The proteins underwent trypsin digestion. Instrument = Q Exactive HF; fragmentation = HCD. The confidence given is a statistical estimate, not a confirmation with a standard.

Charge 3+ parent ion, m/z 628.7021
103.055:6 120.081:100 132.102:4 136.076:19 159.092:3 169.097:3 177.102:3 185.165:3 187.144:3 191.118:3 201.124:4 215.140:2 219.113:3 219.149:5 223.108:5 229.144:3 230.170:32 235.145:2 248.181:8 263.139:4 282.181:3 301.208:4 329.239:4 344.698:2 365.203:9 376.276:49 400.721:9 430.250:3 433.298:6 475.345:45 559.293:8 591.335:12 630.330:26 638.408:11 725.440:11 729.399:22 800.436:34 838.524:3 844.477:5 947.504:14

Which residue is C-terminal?
That is lysine (K).

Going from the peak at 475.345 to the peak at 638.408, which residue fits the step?
A residue mass of 163.063, that of tyrosine (Y), matches the observed gap of 163.063.

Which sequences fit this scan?
[+229.1629]-AEEAVAFVLSYVK[+229.1629]
Chance of being right: 99%
Other contenders: none

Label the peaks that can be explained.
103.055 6 ?
120.081 100 imm F
132.102 4 ?
136.076 19 imm Y
159.092 3 ?
169.097 3 ?
177.102 3 ?
185.165 3 ?
187.144 3 ?
191.118 3 int AF-CO
201.124 4 int LS
215.140 2 ?
219.113 3 int AF
219.149 5 ?
223.108 5 ?
229.144 3 ?
230.170 32 whole tag
235.145 2 int YV-CO
248.181 8 ?
263.139 4 int YV
282.181 3 ?
301.208 4 b1
329.239 4 ?
344.698 2 ?
365.203 9 ?
376.276 49 y1
400.721 9 ?
430.250 3 b2
433.298 6 ?
475.345 45 y2
559.293 8 b3
591.335 12 ?
630.330 26 b4
638.408 11 y3
725.440 11 y4
729.399 22 b5
800.436 34 b6
838.524 3 y5
844.477 5 ?
947.504 14 b7

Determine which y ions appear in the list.
y1, y2, y3, y4 and y5.

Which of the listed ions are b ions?
b1, b2, b3, b4, b5, b6 and b7.

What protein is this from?
Uncharacterized protein (EMIHUDRAFT_462358, R1DML5), residues 179 to 191; the same sequence is also encoded elsewhere (other genes: 1).